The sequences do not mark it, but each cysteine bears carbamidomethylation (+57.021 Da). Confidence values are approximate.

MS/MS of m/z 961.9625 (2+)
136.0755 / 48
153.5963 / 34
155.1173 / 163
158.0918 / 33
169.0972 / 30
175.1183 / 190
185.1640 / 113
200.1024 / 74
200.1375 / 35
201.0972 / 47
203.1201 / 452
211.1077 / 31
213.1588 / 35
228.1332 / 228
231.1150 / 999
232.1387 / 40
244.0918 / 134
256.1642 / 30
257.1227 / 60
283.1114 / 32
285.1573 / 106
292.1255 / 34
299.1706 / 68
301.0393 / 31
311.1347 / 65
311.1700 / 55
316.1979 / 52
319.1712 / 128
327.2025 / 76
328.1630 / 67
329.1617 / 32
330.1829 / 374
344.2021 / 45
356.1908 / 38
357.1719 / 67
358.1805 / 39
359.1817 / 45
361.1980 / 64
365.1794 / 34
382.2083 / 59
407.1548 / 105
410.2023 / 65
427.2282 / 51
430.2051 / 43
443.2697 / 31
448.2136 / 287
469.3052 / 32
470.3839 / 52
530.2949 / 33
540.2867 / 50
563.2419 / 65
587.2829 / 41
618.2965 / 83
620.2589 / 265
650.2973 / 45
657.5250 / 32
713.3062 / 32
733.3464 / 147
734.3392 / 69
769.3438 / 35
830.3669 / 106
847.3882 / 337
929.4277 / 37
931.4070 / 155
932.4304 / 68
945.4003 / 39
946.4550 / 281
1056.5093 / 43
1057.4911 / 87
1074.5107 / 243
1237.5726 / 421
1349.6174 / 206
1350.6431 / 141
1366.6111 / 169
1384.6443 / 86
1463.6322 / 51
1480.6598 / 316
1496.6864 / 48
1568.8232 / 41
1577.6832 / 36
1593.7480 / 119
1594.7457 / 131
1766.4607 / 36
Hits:
1. VMVINEYQVNLGDESGR (99%)
PTMs: none
Molecular formula: C81H131N23O29S
Calculated monoisotopic mass: 1921.9204 Da
Error: -5.2 ppm
Matched intensity: 69%
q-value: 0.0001
Source protein: Putative Fe(2+)-trafficking protein YggX (NITMOv2_1765, A0A0K2GB59)
Residues: 46-62
Taxon: Nitrospira moscoviensis
Order taken from the database: V1-M2
Annotation: {"136.0755": "immonium Y", "158.0918": "y1-NH3", "175.1183": "y1", "185.1640": "int(VI-CO)", "200.1375": "int(IN-CO)", "203.1201": "a2", "213.1588": "int(VI)", "228.1332": "int(IN)", "231.1150": "b2", "232.1387": "y2", "244.0918": "int(NE)", "292.1255": "int(YQ)", "319.1712": "y3", "327.2025": "int(VIN)", "330.1829": "b3", "407.1548": "int(NEY)", "430.2051": "y4-H2O", "443.2697": "b4", "448.2136": "y4", "540.2867": "b5-NH3", "563.2419": "y5", "620.2589": "y6", "733.3464": "y7", "830.3669": "y8-NH3", "847.3882": "y8", "929.4277": "y9-NH3", "946.4550": "y9", "1056.5093": "y10-H2O", "1057.4911": "y10-NH3", "1074.5107": "y10", "1237.5726": "y11", "1366.6111": "y12", "1463.6322": "y13-NH3", "1480.6598": "y13", "1593.7480": "y14", "1594.7457": "y14 iso1"}

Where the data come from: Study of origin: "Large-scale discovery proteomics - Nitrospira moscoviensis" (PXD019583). Species sampled: Nitrospira moscoviensis. Recorded for this sample: run type: fraction series; strain: M-1; genome: NZ_CP011801.1; material: cells; medium: NOB mineral salts medium with nitrite; setting: membrane bioreactor, steady state; extract: soluble protein fraction, high pH reversed-phase fractionated; fraction: high pH fraction 4. Digestion protease: trypsin. Spectrometer: Q Exactive.